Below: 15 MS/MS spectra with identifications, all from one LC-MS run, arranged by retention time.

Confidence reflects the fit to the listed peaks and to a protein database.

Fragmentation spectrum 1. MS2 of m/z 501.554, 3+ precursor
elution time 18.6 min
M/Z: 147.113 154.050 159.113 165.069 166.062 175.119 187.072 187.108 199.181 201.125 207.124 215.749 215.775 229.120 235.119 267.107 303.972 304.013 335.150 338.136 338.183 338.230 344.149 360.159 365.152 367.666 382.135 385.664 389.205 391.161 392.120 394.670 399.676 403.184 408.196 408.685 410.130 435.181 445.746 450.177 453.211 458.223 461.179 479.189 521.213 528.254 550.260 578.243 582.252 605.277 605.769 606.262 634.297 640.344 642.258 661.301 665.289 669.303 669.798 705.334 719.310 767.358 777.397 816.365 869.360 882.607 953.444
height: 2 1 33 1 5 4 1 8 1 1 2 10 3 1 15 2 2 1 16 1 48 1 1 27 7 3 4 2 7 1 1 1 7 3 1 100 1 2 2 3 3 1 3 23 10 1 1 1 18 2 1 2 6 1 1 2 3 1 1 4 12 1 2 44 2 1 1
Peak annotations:
m/z 175.119: y1 +R
m/z 335.150: y2 +C(cam)
m/z 450.177: y3 +D
m/z 521.213: y4 +A
m/z 634.297: y5 +L
m/z 705.334: y6 +A
m/z 869.360: b7
m/z 435.181: b7 2+
m/z 816.365: y7-NH3
m/z 408.196: y7-H2O 2+
m/z 408.685: y7-NH3 2+
m/z 605.277: y10-H2O 2+
m/z 605.769: y10-NH3 2+
m/z 669.303: y11-H2O 2+
m/z 669.798: y11-NH3 2+
m/z 606.262: b5-CH4SO
m/z 187.072: internal AD
m/z 267.107: internal HE
Suggested sequence: M(ox)QQHEQALADC(cam)R
Probability correct: 99%
Modifications: oxidation on M1 and carbamidomethylation on C11
Molecular formula: C58H95N21O22S2
Probable co-eluting peptide: SVPHEDYR (2+), giving b2 187.108, y2 338.183, y3 453.211, b5 550.260, y4 582.252, b6 665.289, y5 719.310

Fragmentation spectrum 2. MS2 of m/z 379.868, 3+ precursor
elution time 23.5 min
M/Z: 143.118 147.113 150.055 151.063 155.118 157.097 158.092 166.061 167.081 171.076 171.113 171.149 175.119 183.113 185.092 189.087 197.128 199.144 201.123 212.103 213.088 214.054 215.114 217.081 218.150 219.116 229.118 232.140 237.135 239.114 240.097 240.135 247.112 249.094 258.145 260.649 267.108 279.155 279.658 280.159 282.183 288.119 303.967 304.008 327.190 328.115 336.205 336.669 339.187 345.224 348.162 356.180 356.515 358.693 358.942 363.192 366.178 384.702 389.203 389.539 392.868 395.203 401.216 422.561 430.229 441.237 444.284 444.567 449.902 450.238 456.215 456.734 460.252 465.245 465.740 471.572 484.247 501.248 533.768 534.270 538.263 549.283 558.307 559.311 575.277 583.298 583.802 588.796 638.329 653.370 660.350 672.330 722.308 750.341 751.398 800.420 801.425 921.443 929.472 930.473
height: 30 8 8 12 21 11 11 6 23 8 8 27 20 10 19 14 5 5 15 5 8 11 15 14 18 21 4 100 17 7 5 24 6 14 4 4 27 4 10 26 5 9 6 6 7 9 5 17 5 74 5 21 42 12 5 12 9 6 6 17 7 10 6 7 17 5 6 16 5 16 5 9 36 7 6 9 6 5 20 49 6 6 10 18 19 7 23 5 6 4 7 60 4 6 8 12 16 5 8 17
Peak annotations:
m/z 147.113: y1 +K
m/z 218.150: y2 +A
m/z 430.229: y4 +PD
m/z 484.247: y9 2+
m/z 171.113: b2 +AV
m/z 258.145: b3 +S
m/z 201.123: y2-NH3
m/z 549.283: y5-H2O
m/z 240.135: b3-H2O
m/z 143.118: a2
Suggested sequence: AVSEALHPDAK
Probability correct: 90%
Modifications: none
Molecular formula: C49H80N14O17
Probable co-eluting peptide: TM(ox)VVHEKPDDLGR (4+), giving y1 175.119, y2 232.140, y3 345.224, b3 348.162, y4 460.252, y5 575.277, y6 672.330, y8 929.472

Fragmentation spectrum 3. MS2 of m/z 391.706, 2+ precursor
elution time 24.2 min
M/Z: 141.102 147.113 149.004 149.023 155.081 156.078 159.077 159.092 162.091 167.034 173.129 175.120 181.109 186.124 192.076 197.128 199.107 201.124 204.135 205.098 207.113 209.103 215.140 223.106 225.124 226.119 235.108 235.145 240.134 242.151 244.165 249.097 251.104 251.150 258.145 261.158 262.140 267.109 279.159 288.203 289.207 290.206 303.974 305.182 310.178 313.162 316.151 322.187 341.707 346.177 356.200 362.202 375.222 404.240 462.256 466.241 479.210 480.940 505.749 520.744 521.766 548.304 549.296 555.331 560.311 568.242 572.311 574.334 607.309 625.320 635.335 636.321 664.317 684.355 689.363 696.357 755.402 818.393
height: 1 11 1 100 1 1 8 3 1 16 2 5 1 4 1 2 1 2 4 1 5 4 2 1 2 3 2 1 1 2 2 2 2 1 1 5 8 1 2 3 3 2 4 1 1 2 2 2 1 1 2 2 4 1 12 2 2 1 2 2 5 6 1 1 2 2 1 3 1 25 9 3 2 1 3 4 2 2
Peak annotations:
m/z 147.113: y1 +K
m/z 204.135: y2 +G
m/z 305.182: y3 +T
m/z 548.304: y5 +KD
m/z 635.335: y6 +S
m/z 235.108: b2 +FS
m/z 186.124: y2-H2O
m/z 346.177: b3-NH3
m/z 207.113: a2
Suggested sequence: FSKDTGK
Probability correct: 90%
Modifications: none
Molecular formula: C34H55N9O12
Probable co-eluting peptide: SAYSLDK (2+), giving b2 159.077, y2 262.140, y3 375.222, y4 462.256, y5 625.320, y6 696.357

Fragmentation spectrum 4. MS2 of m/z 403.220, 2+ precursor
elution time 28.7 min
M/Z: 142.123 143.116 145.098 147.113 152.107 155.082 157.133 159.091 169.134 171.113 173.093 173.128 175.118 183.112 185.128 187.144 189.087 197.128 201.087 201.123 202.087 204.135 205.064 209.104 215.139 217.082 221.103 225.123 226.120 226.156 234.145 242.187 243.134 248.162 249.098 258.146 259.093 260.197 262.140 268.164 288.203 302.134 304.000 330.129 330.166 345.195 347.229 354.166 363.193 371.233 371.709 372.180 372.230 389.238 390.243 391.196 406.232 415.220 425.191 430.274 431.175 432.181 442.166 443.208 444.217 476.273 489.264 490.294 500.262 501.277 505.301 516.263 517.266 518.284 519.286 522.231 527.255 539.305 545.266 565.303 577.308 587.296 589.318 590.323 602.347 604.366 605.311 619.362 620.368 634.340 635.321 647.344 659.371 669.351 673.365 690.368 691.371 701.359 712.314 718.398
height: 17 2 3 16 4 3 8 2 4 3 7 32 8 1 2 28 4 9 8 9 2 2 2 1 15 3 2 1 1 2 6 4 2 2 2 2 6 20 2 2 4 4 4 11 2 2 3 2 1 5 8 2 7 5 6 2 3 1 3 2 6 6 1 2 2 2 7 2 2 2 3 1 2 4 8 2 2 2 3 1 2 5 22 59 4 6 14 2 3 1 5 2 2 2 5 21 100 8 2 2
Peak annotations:
m/z 147.113: y1 +K
m/z 234.145: y2 +S
m/z 347.229: y3 +L
m/z 476.273: y4 +E
m/z 605.311: y5 +E
m/z 718.398: y6 +L
m/z 201.123: b2 +SL
m/z 330.166: b3 +E
m/z 183.112: b2-H2O
m/z 173.128: a2
Suggested sequence: SLEELSK
Probability correct: 99%
Modifications: none
Molecular formula: C34H60N8O14

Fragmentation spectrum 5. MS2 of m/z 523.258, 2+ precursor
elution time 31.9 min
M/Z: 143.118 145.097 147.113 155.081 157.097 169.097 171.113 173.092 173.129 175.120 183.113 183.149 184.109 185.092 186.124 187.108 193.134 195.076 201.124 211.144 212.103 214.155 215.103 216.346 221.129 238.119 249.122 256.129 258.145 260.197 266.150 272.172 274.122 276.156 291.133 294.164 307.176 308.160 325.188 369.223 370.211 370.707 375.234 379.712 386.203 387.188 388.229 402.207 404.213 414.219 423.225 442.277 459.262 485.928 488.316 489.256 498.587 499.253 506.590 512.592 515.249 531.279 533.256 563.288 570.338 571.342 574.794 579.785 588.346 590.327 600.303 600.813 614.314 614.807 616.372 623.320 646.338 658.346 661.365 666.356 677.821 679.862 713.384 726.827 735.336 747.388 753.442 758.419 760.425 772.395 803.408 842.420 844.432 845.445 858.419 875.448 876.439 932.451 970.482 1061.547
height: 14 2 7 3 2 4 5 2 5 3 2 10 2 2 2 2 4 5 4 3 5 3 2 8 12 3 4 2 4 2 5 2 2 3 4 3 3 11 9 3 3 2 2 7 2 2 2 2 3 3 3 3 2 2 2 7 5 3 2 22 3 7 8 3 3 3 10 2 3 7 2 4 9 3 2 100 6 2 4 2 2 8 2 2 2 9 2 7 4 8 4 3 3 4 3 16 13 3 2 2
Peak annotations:
m/z 175.120: y1 +R
m/z 272.172: y2 +P
m/z 442.277: y4 +GL
m/z 658.346: y6 +TD
m/z 772.395: y7 +N
m/z 274.122: b2 +LC(cam)
Suggested sequence: LC(cam)NTDGLPR
Probability correct: 90%
Modifications: carbamidomethylation on C2
Molecular formula: C42H72N14O15S
Probable co-eluting peptide: LSSPATLNSR (2+), giving b2 201.124, y5 590.327, y6 661.365, y7 758.419, y8 845.445

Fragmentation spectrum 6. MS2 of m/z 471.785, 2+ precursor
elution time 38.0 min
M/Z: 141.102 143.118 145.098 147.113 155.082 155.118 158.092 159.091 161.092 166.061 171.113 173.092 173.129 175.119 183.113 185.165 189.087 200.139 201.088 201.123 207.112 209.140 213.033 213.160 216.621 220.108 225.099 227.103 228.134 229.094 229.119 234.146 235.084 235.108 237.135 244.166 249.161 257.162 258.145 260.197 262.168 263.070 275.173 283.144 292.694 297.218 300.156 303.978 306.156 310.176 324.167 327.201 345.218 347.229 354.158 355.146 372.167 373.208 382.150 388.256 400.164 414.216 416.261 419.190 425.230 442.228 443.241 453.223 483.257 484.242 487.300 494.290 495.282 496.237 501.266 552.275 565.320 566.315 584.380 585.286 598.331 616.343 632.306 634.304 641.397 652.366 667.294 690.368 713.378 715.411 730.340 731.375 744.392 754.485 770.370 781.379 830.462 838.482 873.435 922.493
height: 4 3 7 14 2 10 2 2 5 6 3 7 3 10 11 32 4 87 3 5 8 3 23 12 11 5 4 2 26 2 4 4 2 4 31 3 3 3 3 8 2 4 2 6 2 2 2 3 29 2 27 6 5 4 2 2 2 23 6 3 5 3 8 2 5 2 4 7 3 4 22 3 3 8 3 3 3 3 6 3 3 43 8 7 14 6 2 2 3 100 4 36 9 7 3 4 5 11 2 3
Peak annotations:
m/z 147.113: y1 +K
m/z 275.173: y2 +Q
m/z 388.256: y3 +I
m/z 244.166: y4 2+ +V
m/z 584.380: y5 +P
m/z 292.694: y5 2+
m/z 641.397: y6 +G
m/z 754.485: y7 +I
m/z 189.087: b2 +TS
m/z 257.162: y2-H2O
m/z 258.145: y2-NH3
m/z 161.092: a2
Suggested sequence: TSIGPVIQK
Probability correct: 90%
Modifications: none
Molecular formula: C42H75N11O13
Probable co-eluting peptide: LVVMQPEK (2+), giving b2 213.160, y3 373.208, y4 501.266, y5 632.306, y6 731.375

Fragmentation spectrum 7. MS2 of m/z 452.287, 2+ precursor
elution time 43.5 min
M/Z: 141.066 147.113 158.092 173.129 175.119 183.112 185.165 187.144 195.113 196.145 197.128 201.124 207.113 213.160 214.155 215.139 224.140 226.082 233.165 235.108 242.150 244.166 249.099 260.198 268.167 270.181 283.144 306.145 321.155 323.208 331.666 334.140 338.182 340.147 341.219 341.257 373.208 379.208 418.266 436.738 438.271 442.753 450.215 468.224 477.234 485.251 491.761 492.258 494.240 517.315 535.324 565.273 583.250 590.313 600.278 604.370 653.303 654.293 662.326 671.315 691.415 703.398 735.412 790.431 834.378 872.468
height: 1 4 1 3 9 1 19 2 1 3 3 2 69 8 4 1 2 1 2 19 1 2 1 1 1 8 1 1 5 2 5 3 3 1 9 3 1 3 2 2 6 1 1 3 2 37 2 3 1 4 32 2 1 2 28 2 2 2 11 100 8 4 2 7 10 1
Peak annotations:
m/z 147.113: y1 +K
m/z 244.166: y2 +P
m/z 341.219: y3 +P
m/z 438.271: y4 +P
m/z 535.324: y5 +P
m/z 268.167: y5 2+
m/z 691.415: y7 +GV
m/z 213.160: b2 +LV
m/z 270.181: b3 +G
m/z 323.208: y3-H2O
m/z 185.165: a2
Suggested sequence: LVGVPPPPK
Probability correct: 99%
Modifications: none
Molecular formula: C44H74N10O10
Probable co-eluting peptide: AYADFYR (2+), giving y1 175.119, b2 235.108, b3 306.145, y2 338.182, y3 485.251, y4 600.278, y5 671.315, y6 834.378

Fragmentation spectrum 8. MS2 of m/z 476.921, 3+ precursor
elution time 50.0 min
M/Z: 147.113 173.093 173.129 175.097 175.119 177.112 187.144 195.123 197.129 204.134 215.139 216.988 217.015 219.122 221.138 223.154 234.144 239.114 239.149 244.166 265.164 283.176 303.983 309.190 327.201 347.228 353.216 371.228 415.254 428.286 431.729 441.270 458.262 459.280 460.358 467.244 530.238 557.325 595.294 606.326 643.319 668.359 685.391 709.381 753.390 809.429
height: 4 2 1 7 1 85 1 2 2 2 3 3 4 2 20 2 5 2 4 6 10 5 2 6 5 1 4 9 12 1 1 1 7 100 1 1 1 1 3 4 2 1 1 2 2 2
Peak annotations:
m/z 147.113: y1 +K
m/z 244.166: y2 +P
m/z 428.286: y4 +AL
m/z 557.325: y5 +E
m/z 685.391: y6 +Q
m/z 239.114: b2 +TH
m/z 530.238: b5 +FSG
m/z 643.319: b6 +I
m/z 668.359: y6-NH3
Suggested sequence: THFSGITQEALPK
Probability correct: 90%
Modifications: none
Molecular formula: C64H101N17O20

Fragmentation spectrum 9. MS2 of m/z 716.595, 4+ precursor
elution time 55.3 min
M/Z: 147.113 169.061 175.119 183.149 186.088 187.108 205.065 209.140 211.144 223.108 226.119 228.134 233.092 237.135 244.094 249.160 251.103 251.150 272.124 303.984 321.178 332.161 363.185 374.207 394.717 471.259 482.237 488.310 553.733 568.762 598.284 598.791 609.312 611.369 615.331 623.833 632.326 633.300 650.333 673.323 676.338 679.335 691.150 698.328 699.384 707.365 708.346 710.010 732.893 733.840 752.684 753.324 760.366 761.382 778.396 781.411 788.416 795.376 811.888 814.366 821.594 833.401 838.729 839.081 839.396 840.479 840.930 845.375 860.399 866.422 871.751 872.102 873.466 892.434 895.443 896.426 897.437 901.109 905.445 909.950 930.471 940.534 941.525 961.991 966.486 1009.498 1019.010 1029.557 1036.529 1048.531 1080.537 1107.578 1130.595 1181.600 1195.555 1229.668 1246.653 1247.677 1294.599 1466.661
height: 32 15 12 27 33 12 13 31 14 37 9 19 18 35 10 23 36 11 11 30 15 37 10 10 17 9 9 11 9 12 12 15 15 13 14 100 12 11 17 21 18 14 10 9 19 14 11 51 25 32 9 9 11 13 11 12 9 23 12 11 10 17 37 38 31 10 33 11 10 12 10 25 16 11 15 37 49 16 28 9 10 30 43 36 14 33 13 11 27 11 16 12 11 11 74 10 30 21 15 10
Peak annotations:
m/z 147.113: y1 +K
m/z 609.312: y5
m/z 896.426: y8 +DTA
m/z 1009.498: y9 +L
m/z 1080.537: y10 +A
m/z 1195.555: y11 +D
m/z 598.284: y11 2+
m/z 676.338: y13 2+ +GV
m/z 1466.661: y14 +D
m/z 733.840: y14 2+
m/z 811.888: y16 2+ +GV
m/z 838.729: y24 3+
m/z 871.751: y25 3+ +V
m/z 251.103: b2 +YS
m/z 860.399: y17-NH3 2+
m/z 895.443: y18-H2O 2+
m/z 233.092: b2-H2O
m/z 332.161: b3-H2O
m/z 839.396: b7-NH3
m/z 223.108: a2
m/z 272.124: internal AEA
m/z 598.791: y11 2+ isotope
Suggested sequence: YSVLQQHAEANGVDGVDALDTASHTHK
Probability correct: 90%
Modifications: none
Molecular formula: C121H187N37O44

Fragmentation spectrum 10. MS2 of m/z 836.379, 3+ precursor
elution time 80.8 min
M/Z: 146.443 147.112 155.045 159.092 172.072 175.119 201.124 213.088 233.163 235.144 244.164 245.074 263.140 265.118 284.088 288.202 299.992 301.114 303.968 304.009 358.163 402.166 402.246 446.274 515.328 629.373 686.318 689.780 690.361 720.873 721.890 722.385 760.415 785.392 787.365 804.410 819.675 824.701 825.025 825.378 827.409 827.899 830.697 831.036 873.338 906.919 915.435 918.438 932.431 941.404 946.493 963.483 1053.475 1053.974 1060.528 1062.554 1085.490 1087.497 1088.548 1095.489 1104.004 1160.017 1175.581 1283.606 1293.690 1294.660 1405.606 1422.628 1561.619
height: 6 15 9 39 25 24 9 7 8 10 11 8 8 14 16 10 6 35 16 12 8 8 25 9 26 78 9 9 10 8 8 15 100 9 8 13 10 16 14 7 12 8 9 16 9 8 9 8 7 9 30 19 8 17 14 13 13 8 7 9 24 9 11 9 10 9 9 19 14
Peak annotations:
m/z 175.119: y1 +R
m/z 288.202: y2 +L
m/z 402.246: y3 +N
m/z 515.328: y4 +I
m/z 629.373: y5 +N
m/z 760.415: y6 +M
m/z 946.493: y7 +W
m/z 1060.528: y8 +N
m/z 1175.581: y9 +D
m/z 1422.628: y11 +SC(cam)
m/z 1053.475: y17 2+
m/z 1104.004: y18 2+ +T
m/z 172.072: b2 +NG
m/z 301.114: b3 +E
m/z 402.166: b4 +T
m/z 873.338: b8
m/z 1085.490: b10 +LV
m/z 1561.619: b14
m/z 1405.606: y11-NH3
m/z 1095.489: y18-NH3 2+
m/z 1160.017: y19-NH3 2+
m/z 155.045: b2-NH3
m/z 284.088: b3-NH3
m/z 830.697: precursor-NH3 3+
m/z 265.118: internal TY
m/z 159.092: immonium W
m/z 831.036: precursor-NH3 3+ isotope
m/z 1053.974: y17 2+ isotope
Suggested sequence: NGETYNGHLVSC(cam)DNWMNINLR
Probability correct: 99%
Modifications: carbamidomethylation on C12
Molecular formula: C105H159N33O35S2

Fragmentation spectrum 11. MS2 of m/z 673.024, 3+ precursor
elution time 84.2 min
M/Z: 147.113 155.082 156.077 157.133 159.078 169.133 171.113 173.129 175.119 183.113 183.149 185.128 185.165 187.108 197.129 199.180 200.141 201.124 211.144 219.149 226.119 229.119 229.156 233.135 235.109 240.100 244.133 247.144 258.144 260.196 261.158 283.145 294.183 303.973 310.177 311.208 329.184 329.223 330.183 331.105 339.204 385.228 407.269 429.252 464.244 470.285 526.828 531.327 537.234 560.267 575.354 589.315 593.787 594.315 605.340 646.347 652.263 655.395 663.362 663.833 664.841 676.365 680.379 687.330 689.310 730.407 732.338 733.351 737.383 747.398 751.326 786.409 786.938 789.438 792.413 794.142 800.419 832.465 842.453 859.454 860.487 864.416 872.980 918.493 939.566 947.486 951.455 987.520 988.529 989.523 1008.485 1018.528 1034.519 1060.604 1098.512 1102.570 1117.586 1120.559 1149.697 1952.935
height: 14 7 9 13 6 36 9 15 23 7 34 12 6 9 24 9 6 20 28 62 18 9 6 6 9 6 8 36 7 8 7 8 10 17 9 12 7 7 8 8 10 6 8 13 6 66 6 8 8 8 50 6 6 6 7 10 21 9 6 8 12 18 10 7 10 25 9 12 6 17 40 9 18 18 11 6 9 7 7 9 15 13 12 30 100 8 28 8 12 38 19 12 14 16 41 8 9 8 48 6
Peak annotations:
m/z 147.113: y1 +K
m/z 531.327: y4 +ERV
m/z 646.347: y5 +D
m/z 747.398: y6 +T
m/z 860.487: y7 +L
m/z 1060.604: y9 +SL
m/z 730.407: y13 2+
m/z 786.938: y14 2+ +I
m/z 872.980: y16 2+ +GD
m/z 159.078: b2 +AS
m/z 229.156: y2-NH3
Suggested sequence: ASNGDITQAVSLLTDERVK
Probability correct: 90%
Modifications: none
Molecular formula: C84H145N25O32

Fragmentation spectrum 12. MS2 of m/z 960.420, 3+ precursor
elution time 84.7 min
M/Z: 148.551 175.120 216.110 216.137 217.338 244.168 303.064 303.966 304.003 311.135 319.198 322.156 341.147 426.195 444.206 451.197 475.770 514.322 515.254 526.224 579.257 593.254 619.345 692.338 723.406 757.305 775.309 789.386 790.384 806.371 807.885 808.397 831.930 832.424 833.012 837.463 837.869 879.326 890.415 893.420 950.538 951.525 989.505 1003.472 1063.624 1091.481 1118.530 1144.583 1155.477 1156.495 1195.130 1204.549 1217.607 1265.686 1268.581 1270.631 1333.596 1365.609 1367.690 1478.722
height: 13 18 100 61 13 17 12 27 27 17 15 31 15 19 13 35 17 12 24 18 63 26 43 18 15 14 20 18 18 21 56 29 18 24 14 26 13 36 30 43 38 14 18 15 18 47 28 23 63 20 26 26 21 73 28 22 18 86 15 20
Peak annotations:
m/z 175.120: y1 +R
m/z 322.156: y2 +M(ox)
m/z 451.197: y3 +E
m/z 579.257: y4 +Q
m/z 692.338: y5 +I
m/z 806.371: y6 +N
m/z 893.420: y7 +S
m/z 1155.477: y9 +DM(ox)
m/z 1268.581: y10 +I
m/z 775.309: b7
m/z 1091.481: y9-CH4SO
m/z 311.135: b3-H2O
m/z 526.224: b5-H2O
m/z 757.305: b7-H2O
Suggested sequence: EAQNTC(cam)AMLTTFNEIDM(ox)SNIQEM(ox)R
Probability correct: 90%
Modifications: carbamidomethylation on C6, oxidation on M17 and oxidation on M23
Molecular formula: C115H187N33O45S4
Probable co-eluting peptide: RPQELVNLLSDPDQGVEVTGHFETAK (3+), giving y3 319.198, b7 837.463, y9 989.505, b9 1063.624, b11 1265.686

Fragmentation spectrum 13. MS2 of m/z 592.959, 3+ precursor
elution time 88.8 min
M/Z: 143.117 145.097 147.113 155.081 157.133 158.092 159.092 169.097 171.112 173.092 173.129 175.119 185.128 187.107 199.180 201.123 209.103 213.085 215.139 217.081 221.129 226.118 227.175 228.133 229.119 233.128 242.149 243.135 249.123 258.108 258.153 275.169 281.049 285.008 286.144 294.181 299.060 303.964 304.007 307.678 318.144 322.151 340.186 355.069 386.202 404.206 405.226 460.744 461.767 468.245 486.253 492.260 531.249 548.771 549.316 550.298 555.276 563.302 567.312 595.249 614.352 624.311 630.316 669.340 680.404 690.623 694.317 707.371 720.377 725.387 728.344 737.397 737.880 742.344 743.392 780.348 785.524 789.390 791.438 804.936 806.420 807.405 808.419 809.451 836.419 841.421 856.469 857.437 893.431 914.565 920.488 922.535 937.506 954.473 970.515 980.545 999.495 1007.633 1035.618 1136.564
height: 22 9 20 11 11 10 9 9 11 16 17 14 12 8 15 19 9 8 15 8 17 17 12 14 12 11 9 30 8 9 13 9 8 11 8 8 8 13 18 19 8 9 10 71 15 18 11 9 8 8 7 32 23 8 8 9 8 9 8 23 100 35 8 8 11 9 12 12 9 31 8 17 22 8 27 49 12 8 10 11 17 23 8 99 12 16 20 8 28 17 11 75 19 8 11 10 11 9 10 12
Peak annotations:
m/z 175.119: y1 +R
m/z 322.151: y2 +M(ox)
m/z 595.249: y5 +SAD
m/z 694.317: y6 +V
m/z 185.128: b2 +AL
m/z 920.488: b8
m/z 158.092: y1-NH3
m/z 531.249: y5-CH4SO
m/z 630.316: y6-CH4SO
m/z 157.133: a2
Suggested sequence: ALIQYFSPYVSADM(ox)R
Probability correct: 90%
Modifications: oxidation on M14
Molecular formula: C81H121N19O24S
Probable co-eluting peptide: AVEHLDDLPGALSELSDLHAHK (4+), giving y1 147.113, b2 171.112, b5 550.298, y6 720.377, b7 780.348, y7 807.405, b8 893.431, y10 1136.564

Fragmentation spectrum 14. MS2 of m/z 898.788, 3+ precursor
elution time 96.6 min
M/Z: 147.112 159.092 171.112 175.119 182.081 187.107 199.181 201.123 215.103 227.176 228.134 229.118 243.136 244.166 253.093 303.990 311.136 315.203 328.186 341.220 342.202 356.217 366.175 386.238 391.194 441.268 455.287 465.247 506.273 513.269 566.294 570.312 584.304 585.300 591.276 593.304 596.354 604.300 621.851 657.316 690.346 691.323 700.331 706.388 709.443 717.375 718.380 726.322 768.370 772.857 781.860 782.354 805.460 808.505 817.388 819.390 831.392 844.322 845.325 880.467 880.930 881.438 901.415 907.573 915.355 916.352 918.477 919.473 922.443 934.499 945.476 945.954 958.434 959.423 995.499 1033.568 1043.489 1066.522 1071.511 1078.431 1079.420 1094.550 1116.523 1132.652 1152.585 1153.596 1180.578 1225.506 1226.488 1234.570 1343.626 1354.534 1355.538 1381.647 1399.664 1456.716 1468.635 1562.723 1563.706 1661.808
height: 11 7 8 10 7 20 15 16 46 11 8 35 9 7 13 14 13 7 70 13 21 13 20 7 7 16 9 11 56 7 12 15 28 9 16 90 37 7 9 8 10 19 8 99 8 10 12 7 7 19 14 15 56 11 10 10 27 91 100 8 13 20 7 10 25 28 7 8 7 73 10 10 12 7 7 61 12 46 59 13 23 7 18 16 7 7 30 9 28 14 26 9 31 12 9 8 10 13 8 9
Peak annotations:
m/z 175.119: y1 +R
m/z 506.273: y4 +PAY
m/z 593.304: y5 +S
m/z 706.388: y6 +I
m/z 805.460: y7 +V
m/z 934.499: y8 +E
m/z 1033.568: y9 +V
m/z 1132.652: y10 +V
m/z 958.434: b9
m/z 1071.511: b10 +I
m/z 1399.664: b14
m/z 700.331: b14 2+
m/z 1562.723: b15 +Y
m/z 781.860: b15 2+
m/z 1661.808: b16 +V
m/z 831.392: b16 2+
m/z 880.930: b17 2+ +V
m/z 1381.647: b14-H2O
m/z 691.323: b14-H2O 2+
m/z 772.857: b15-H2O 2+
m/z 328.186: internal VVE
m/z 342.202: internal EVI
m/z 366.175: internal HDI
m/z 441.268: internal VEVI
m/z 465.247: internal VHDI
m/z 591.276: internal PSGSYV
m/z 881.438: b17 2+ isotope
Suggested sequence: TDGSFVVHDIPSGSYVVEVISPAYR
Probability correct: 90%
Modifications: none
Molecular formula: C122H184N30O39

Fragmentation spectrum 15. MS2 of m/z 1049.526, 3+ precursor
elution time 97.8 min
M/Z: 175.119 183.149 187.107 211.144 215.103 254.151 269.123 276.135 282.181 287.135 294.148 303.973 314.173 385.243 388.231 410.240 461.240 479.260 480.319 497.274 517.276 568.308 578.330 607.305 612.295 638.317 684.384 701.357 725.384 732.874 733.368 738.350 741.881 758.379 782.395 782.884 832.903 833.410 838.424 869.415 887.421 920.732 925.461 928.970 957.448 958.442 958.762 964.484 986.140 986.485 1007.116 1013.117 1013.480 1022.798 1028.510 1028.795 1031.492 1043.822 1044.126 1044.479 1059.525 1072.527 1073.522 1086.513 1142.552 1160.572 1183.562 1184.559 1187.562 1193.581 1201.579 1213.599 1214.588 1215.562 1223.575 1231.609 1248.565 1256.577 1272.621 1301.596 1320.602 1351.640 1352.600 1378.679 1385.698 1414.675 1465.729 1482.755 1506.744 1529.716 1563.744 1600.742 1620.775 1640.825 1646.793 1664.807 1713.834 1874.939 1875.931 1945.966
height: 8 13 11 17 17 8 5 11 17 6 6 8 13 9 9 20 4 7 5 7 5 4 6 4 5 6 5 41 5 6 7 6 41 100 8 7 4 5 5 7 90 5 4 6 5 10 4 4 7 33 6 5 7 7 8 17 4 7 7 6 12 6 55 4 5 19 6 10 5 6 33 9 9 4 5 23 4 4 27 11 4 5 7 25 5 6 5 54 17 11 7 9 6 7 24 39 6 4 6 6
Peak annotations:
m/z 175.119: y1 +R
m/z 388.231: y3 +NV
m/z 517.276: y4 +E
m/z 701.357: y6 +PS
m/z 758.379: y7 +G
m/z 887.421: y8 +E
m/z 986.485: y9 +V
m/z 1073.522: y10 +S
m/z 1201.579: y11 +Q
m/z 1272.621: y12 +A
m/z 1385.698: y13 +L
m/z 1482.755: y14 +P
m/z 741.881: y14 2+
m/z 1640.825: y16 +GT
m/z 215.103: b2 +DV
m/z 314.173: b3 +V
m/z 461.240: b4 +F
m/z 738.350: b6 +NY
m/z 1059.525: b9 +LHA
m/z 1160.572: b10 +T
m/z 1231.609: b11 +A
m/z 1378.679: b12 +F
m/z 1506.744: b13 +Q
m/z 1563.744: b14 +G
m/z 1664.807: b15 +T
m/z 832.903: b15 2+
m/z 1874.939: b17 +PL
m/z 1945.966: b18 +A
m/z 869.415: y8-H2O
m/z 1183.562: y11-H2O
m/z 1184.559: y11-NH3
m/z 1465.729: y14-NH3
m/z 732.874: y14-H2O 2+
m/z 733.368: y14-NH3 2+
m/z 833.410: b7-H2O
m/z 1142.552: b10-H2O
m/z 1213.599: b11-H2O
m/z 1214.588: b11-NH3
m/z 607.305: b11-H2O 2+
m/z 1646.793: b15-H2O
m/z 928.970: b17-H2O 2+
m/z 964.484: b18-H2O 2+
m/z 1028.510: b19-H2O 2+
m/z 1072.527: b20-NH3 2+
m/z 187.107: a2
m/z 183.149: internal PL-CO
m/z 211.144: internal PL
m/z 269.123: internal QGT-H2O
m/z 276.135: internal FQ
m/z 282.181: internal PLA
m/z 287.135: internal QGT
m/z 410.240: internal PLAQ
m/z 497.274: internal PLAQS
m/z 1875.931: b17 isotope
Suggested sequence: DVVFNYLHATAFQGTPLAQSVEGPSENVR
Probability correct: 99%
Modifications: none
Molecular formula: C140H212N38O45
Probable co-eluting peptide: ATVLLADINDFSTVNDVYK (2+), giving b4 385.243, y5 638.317, y8 925.461, y10 1187.562, y11 1301.596, y13 1529.716, y14 1600.742, y15 1713.834

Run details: Organism: Bos taurus. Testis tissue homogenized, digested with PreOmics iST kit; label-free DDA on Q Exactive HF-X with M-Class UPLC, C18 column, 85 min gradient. Conditions of this sample: material: testes parenchyma. Enzymatic digestion was performed using trypsin. For these spectra the fragmentation method was HCD.